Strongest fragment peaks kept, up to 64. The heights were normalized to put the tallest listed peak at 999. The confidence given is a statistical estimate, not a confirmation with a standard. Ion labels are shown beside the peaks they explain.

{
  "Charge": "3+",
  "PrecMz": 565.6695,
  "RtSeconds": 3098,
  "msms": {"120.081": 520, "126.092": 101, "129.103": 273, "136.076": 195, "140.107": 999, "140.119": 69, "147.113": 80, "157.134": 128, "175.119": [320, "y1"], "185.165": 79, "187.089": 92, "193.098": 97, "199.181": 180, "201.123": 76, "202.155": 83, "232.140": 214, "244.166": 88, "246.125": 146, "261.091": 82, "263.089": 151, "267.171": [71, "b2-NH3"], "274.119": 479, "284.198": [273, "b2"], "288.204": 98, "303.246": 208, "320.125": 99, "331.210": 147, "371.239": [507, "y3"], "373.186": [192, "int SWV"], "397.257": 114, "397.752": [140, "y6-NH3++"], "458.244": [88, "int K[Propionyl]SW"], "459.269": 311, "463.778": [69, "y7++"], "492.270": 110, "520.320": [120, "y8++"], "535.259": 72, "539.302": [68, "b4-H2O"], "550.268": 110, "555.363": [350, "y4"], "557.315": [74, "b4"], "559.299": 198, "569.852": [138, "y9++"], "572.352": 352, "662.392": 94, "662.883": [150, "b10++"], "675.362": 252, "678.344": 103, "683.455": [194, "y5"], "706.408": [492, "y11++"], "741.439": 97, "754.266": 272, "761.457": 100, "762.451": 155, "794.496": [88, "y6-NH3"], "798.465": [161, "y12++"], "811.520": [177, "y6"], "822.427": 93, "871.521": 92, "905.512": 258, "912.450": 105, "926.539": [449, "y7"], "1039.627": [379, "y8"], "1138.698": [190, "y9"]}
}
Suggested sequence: VK[Propionyl]SWVIDQKK[Propionyl]PVR, probability 0.90
Mods: propionylation on K2 and propionylation on K10
Monoisotopic mass: 1693.9879 Da
Matched intensity: 38%
Source protein: Obg-like ATPase 1 (OLA1, Q9NTK5)
Protein's organism: Homo sapiens
Measured neutral mass: 1693.987 Da

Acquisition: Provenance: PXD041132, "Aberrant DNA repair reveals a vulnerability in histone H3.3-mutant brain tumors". The sample was obtained from Homo sapiens. Conditions of this sample: strain: U2OS; material: cells (histone gel bands from total extract). The proteins were cleaved with trypsin. MS/MS on Q Exactive HF, fragmentation by HCD.